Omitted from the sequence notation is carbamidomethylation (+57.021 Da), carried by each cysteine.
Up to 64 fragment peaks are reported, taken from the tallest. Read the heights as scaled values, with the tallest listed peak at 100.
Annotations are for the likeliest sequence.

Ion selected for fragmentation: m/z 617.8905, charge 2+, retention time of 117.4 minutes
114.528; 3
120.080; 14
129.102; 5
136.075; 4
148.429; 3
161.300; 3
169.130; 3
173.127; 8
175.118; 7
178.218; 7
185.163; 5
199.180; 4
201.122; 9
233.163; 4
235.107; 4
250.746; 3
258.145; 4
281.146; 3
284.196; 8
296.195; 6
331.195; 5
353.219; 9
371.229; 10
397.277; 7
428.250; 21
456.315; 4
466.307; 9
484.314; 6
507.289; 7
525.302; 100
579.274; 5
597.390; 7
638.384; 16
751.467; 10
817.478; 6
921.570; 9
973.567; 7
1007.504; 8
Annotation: y1 = 175.118; y4 = 525.302; y5 = 638.384; y6 = 751.467; b3 = 258.145; b4 = 371.229; b5 = 484.314; b6 = 597.390; y4-H2O = 507.289; b4-H2O = 353.219; b5-H2O = 466.307; a5 = 456.315
Putative IDs: {"ASVIIIIRGHR": "98%"}
Mods: none; Monoisotopic mass: 1233.7670 Da; Precursor error: -0.4 ppm; Share of listed intensity explained: 53%; Cleavages seen: 6 of 10; Protein match: E3 ubiquitin-protein ligase UBR3 (UBR3, Q6ZT12); Position in protein: 1820-1830; Taxon: Homo sapiens; Peptide ends: one end was not made by the enzyme

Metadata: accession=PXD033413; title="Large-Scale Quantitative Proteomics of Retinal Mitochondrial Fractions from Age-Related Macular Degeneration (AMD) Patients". The biological material was derived from Homo sapiens. The sample: material: retinal pigment epithelium, organelle-enriched fraction; clinical group: early AMD (Minnesota Grading System stage 2). The peptides result from digestion with trypsin. Instrument of acquisition: Orbitrap Fusion Lumos.